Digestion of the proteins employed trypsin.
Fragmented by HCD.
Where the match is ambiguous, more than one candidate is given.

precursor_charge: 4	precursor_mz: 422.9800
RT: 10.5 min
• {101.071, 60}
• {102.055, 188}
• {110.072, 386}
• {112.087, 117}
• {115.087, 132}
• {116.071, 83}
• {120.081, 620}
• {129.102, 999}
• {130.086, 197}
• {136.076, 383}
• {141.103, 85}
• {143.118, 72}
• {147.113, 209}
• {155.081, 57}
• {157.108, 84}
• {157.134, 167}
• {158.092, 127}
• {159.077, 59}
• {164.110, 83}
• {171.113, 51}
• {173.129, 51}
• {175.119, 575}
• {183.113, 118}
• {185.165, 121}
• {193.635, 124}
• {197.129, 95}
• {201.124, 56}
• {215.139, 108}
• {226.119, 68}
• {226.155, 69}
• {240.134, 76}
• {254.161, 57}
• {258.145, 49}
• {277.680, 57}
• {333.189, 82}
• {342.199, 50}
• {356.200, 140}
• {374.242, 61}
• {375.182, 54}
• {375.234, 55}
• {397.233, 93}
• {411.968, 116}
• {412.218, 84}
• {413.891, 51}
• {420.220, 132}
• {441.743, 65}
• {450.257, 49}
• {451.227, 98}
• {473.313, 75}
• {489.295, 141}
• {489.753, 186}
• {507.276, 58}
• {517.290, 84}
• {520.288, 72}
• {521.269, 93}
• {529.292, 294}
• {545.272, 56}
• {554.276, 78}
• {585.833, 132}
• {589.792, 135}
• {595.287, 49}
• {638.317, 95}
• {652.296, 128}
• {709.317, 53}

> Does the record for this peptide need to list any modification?
No, none to report.

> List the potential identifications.
RRTPAEIREEFER (probable)

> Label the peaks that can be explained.
102.06: E immonium; 112.09: R-NH3 immonium; 120.08: F immonium; 157.11: b(2)(2+); 158.09: y(1)-NH3; 175.12: y(1); 226.12: y(3)(2+); 356.20: b(6)(2+); 397.23: b(3)-NH3; 451.23: y(3); 489.75: y(7)(2+); 545.27: y(8)-H2O(2+); 554.28: y(8)(2+); 589.79: y(9)(2+); 638.32: y(10)(2+); 709.32: y(5)

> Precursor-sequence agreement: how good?
Against the calculated m/z of 422.9761, the error is +9.1 ppm.

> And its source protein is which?
DnaJ homolog subfamily C member 11 (DNAJC11, Q9NVH1), residues 97 to 109.

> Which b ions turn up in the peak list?
b2 and b6.

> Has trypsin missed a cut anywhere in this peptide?
Yes, 3: after R1, R2 and R8.